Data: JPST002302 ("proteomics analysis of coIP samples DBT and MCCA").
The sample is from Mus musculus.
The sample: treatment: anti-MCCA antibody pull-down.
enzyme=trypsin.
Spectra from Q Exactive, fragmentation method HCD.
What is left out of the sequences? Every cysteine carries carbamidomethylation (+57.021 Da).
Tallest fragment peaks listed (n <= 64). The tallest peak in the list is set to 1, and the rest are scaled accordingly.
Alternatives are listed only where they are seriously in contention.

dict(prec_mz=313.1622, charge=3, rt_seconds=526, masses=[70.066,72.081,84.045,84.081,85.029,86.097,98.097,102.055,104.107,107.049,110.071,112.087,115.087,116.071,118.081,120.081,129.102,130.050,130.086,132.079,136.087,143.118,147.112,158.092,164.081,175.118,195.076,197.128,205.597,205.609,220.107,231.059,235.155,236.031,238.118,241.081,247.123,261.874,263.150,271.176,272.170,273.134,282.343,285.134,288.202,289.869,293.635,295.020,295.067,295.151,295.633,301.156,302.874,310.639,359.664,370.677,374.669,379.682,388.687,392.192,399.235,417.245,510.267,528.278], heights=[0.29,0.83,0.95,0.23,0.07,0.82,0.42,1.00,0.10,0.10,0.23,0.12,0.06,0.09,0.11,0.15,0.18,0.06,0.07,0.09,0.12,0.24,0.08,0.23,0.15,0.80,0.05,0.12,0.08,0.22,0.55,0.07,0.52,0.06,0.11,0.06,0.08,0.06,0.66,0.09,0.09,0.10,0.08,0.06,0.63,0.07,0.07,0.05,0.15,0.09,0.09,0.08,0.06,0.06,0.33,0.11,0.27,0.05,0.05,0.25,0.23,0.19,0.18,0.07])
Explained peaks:
175.118 → y1
288.202 → y2
417.245 → y3
263.150 → b2
132.079 → b2^2+
392.192 → b3
158.092 → y1-NH3
271.176 → y2-NH3
399.235 → y3-H2O
528.278 → y4-H2O
98.097 → a1
235.155 → a2
72.081 → imm(V)
84.045 → imm(E-H2O)
86.097 → imm(L/I)
102.055 → imm(E)
110.071 → imm(H)
112.087 → imm(R-NH3)
Proposed peptide: (+26)-VHEEEIR (85%)
Mods: an acetaldehyde adduct on the N-terminus | Explained intensity: 59% | Protein: Desmin (Des, P31001) | Location: 241-247 | Protein's organism: Mus musculus | Precursor neutral mass: 936.465 Da | Residues the ladder does not order: V1-H2